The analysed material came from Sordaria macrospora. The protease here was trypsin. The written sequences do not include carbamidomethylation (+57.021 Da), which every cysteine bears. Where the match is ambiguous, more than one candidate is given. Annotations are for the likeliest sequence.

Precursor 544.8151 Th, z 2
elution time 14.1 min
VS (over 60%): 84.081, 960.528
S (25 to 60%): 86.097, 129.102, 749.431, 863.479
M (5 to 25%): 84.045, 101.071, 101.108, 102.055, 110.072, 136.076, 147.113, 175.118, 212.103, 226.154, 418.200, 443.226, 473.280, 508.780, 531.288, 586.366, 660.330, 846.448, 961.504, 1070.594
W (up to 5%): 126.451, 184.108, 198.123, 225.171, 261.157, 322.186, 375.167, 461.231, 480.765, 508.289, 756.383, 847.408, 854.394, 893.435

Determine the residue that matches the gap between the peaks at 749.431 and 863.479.
Observed 114.048, residue mass 114.043, matched to asparagine (N).

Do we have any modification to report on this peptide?
The answer is no.

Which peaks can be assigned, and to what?
84.081 is immonium K-NH3 | 960.528 is y8 | 86.097 is immonium L/I | 863.479 is y7 | 749.431 is y6 | 473.280 is y4 | 586.366 is y5 | 175.118 is y1 | 136.076 is immonium Y | 212.103 is internal-PN | 101.108 is a1 | 846.448 is y7-NH3 | 226.154 is b2 | 375.167 is internal-PNY | 480.765 is y8^2+ | 322.186 is b3-H2O | 184.108 is internal-PN-CO

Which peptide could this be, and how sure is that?
KPNYILNAR
Estimated confidence: confident, 99%
Competing matches: -